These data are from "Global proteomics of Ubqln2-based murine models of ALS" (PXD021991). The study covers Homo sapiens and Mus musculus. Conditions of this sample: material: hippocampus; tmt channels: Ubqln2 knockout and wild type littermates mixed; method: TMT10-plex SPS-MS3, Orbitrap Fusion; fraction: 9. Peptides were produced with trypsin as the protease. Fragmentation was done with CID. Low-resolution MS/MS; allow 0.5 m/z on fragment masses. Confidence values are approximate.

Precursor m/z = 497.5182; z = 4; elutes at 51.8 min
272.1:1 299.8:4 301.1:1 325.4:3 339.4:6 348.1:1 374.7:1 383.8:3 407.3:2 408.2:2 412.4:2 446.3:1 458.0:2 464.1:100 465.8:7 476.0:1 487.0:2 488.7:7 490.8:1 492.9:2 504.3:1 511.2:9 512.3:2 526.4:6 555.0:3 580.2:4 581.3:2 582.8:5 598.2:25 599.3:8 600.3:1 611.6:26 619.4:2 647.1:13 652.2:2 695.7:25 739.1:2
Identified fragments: 526.4 (y9++), 582.8 (y10++), 611.6 (y11++), 647.1 (y12++), 695.7 (y13++), 464.1 (y13+++), 511.2 (b3), 598.2 (b4), 580.2 (b4-H2O), 512.3 (b3 isotope), 581.3 (b4-H2O isotope), 599.3 (b4 isotope)
Possible sequences:
- (tmt)-APLSPAGLC(cam)QGHTGHVR - 99%
Modified residues: a TMT 6/10/11-plex tag on the N-terminus and carbamidomethylation on C9
Chemical formula: C82[13C]4H140N27[15N]O24S
Theoretical neutral mass: 1986.0421 Da
Mass error: +0.8 ppm
Intensity explained: 79%
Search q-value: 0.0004
Taxon: Mus musculus
Measured neutral mass: 1986.044 Da
Order not shown by the fragments: A1-L3, C9-R17